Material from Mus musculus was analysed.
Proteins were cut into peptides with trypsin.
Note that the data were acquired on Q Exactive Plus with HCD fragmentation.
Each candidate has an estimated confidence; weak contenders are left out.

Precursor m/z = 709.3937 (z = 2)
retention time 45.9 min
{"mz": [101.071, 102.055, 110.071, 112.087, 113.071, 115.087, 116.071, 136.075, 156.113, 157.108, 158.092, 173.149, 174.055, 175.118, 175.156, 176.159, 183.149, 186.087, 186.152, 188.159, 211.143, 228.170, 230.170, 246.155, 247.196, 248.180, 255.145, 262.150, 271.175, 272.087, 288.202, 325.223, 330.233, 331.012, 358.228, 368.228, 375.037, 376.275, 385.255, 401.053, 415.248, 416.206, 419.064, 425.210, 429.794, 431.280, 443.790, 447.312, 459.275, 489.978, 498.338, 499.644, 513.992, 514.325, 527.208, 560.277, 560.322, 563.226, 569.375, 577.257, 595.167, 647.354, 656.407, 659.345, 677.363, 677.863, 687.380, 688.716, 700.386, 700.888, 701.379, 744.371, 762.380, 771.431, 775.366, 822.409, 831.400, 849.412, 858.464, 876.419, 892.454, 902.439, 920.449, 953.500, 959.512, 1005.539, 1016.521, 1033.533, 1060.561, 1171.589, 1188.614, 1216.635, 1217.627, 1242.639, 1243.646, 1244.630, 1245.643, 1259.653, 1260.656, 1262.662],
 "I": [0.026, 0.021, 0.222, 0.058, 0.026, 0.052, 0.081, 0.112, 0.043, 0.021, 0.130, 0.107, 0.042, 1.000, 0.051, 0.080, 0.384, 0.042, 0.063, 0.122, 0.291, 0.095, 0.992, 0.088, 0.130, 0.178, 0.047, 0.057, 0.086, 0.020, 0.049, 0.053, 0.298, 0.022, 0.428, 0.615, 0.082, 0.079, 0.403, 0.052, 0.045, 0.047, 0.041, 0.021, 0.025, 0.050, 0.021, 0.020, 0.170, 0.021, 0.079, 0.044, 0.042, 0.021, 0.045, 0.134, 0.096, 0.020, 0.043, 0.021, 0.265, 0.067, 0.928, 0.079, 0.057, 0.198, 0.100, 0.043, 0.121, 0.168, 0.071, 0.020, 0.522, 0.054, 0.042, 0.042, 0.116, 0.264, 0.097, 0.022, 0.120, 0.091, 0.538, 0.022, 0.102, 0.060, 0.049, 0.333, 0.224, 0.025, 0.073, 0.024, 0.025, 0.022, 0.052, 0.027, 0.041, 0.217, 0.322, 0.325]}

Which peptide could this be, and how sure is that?
[TMT6plex]-QTTSDSAIPIR
Match probability: 0.99

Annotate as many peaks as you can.
175.118 y1
230.170 tag ion
656.407 y6
368.228 y3-NH3
920.449 b7
762.380 b5
358.228 b1
385.255 y3
183.149 int IP-CO
1033.533 b8
330.233 a1
211.143 int IP
849.412 b6
1060.561 y10
459.275 b2
700.888 precursor-H2O²⁺ iso1
158.092 y1-NH3
700.386 precursor-H2O²⁺
892.454 a7
831.400 b6-H2O
959.512 y9
858.464 y8
560.322 b3
902.439 b7-H2O
271.175 y2-NH3
498.338 y4
647.354 b4
1005.539 a8
112.087 imm. R-NH3
771.431 y7
431.280 a2
288.202 y2
569.375 y5
101.071 imm. Q
157.108 y1-H2O
744.371 b5-H2O

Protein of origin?
Acetyl-CoA carboxylase 2 (Acacb, E9Q4Z2), residues 1628 to 1638.

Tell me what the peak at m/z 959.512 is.
The m/z 959.512 peak is y9, meaning the last 9 residues (TSDSAIPIR), charge 1+.